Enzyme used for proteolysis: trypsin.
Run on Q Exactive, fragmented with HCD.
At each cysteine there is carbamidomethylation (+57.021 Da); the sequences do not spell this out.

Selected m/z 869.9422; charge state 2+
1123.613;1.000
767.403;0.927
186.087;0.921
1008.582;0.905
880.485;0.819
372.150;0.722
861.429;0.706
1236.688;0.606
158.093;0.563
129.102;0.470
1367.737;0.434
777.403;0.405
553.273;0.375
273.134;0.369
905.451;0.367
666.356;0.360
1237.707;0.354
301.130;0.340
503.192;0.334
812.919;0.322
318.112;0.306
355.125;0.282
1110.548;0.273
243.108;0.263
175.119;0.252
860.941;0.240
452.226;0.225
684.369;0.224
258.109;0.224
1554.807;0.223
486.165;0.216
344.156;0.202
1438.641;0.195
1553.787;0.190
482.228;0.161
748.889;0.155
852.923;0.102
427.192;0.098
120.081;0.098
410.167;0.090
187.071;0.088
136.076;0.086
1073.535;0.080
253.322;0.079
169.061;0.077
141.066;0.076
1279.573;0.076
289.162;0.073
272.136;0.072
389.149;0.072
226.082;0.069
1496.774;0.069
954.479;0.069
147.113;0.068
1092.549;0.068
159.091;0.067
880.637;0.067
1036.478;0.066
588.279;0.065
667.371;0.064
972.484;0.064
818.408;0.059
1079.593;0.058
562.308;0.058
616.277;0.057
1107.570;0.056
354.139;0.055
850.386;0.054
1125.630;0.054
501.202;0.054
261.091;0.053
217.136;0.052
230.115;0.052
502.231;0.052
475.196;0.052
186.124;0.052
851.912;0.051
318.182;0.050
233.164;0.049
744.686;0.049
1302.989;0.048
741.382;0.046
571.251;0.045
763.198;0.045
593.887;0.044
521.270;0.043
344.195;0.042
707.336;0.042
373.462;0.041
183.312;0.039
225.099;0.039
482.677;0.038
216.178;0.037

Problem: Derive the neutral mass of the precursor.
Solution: Computed: 1737.870 Da. Method: (m/z − 1.00728) × 2.

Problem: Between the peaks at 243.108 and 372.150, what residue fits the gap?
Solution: With a residue mass of 129.043, glutamate (E) matches the gap of 129.042.

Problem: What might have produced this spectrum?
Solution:
1. NAGEMIDKLTLTYNR - 99%

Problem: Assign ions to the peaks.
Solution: Imm-Y 136.076, a(2) 158.093, b(2)-NH3 169.061, y(1) 175.119, b(2) 186.087, internal GE 187.071, b(3)-H2O 225.099, b(3)-NH3 226.082, b(3) 243.108, internal AGE 258.109, internal EM 261.091, y(2)-NH3 272.136, y(2) 289.162, internal GEM 318.112, a(4) 344.156, b(4)-H2O 354.139, b(4)-NH3 355.125, b(4) 372.150, internal AGEM 389.149, y(3) 452.226, a(5) 475.196, b(5)-NH3 486.165, b(5) 503.192, y(4) 553.273, y(9)++ 562.308, a(6) 588.279, b(6) 616.277, y(5) 666.356, y(11)++ 684.369, y(12)++ 748.889, y(6) 767.403, y(13)++ 777.403, y(14)++ 812.919, p-H2O++ 860.941, p-NH3++ 861.429, y(7) 880.485, b(9)-H2O 954.479, b(9) 972.484, y(8) 1008.582, b(10) 1073.535, y(9) 1123.613, y(10) 1236.688, y(11) 1367.737, y(12) 1496.774, y(13) 1553.787

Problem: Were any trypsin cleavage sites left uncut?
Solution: missed=1; after K8.

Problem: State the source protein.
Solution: ATP synthase subunit gamma (NEMVEDRAFT_v1g239595, A7RNI6), residues 261 to 275.